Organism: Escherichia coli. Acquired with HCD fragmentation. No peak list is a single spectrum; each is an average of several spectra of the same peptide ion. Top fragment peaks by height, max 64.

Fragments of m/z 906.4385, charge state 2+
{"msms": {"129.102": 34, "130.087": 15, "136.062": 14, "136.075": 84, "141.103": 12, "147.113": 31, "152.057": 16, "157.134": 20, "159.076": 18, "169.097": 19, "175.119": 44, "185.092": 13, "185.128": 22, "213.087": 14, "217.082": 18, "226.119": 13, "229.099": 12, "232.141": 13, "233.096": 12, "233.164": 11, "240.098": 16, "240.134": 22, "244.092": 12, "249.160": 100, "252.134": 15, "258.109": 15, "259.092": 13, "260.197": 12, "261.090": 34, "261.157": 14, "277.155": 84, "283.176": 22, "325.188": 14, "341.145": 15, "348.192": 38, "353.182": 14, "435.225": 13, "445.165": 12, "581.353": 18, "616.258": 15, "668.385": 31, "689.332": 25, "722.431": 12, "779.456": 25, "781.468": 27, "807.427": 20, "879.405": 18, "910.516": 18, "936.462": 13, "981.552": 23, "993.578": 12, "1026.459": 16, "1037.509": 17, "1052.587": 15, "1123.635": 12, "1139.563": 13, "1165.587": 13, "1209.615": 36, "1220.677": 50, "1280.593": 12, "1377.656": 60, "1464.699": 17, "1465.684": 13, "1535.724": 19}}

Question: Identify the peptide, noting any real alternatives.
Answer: YLASPDQTEGFDDLIK (99%)

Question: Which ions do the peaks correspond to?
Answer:
y(1): 147.113
y(2): 260.197
y(7): 807.427
y(8): 936.462
y(9): 1037.509
y(10): 1165.587
y(11): 1280.593
y(12): 1377.656
y(12)++: 689.332
y(13): 1464.699
y(14): 1535.724
b(2): 277.155
b(3): 348.192
b(4): 435.225
y(1)-H2O: 129.102
y(1)-NH3: 130.087
a(2): 249.160
int. PDQ: 341.145
Y immonium: 136.075
y(13) iso1: 1465.684

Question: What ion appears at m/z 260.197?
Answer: The peak at m/z 260.197 is assigned to y(2), which represents the last 2 residues (IK), charge 1+.

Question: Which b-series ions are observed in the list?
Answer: b2, b3 and b4.

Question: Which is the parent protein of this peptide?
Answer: RNA polymerase-associated protein RapA (rapA, P60240), residues 653 to 668.